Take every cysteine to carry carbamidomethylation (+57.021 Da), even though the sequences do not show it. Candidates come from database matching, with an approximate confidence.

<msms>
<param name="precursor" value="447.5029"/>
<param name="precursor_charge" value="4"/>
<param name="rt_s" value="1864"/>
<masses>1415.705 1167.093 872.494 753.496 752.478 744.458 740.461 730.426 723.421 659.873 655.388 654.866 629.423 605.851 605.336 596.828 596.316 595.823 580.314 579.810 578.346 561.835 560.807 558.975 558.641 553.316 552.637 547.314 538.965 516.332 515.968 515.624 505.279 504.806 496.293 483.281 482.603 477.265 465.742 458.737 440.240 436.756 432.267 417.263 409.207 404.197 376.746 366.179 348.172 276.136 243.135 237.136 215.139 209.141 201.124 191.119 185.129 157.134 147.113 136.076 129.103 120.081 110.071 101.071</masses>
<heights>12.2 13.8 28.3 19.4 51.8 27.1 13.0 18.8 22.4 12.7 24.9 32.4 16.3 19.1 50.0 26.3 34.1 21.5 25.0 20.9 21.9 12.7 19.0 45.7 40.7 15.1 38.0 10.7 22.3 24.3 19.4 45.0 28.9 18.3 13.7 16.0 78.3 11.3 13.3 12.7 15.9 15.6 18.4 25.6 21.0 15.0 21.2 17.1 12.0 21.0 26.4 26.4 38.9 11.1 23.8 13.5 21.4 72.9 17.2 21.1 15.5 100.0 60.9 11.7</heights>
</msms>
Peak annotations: 147.113 y1 | 417.263 y3 | 516.332 y4 | 872.494 y7 | 436.756 y7++ | 505.279 y8++ | 605.336 y10++ | 654.866 y11++ | 482.603 y12+++ | 515.624 y13+++ | 558.641 y14+++ | 243.135 b2 | 579.810 b10++ | 129.103 y1-H2O | 553.316 y9-NH3++ | 596.828 y10-NH3++ | 215.139 a2 | 366.179 int(EVH) | 101.071 imm Q | 110.071 imm H | 558.975 y14+++ 13C | 580.314 b10++ 13C
What it could be:
* LEVHVSLHQDLVNRK [high]
Mods: none; Chemical formula: C78H131N25O23; Explained intensity: 42%; Cleavages seen: 11 of 14; Protein match: Protein RRP5 homolog (PDCD11, Q14690); Location: 904-918; Observed mass: 1785.982 Da; Residues the ladder does not order: S6-L7, Q9-D10, N13-R14

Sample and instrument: organism=Homo sapiens. The protease here was trypsin. The experiment used HCD for fragmentation.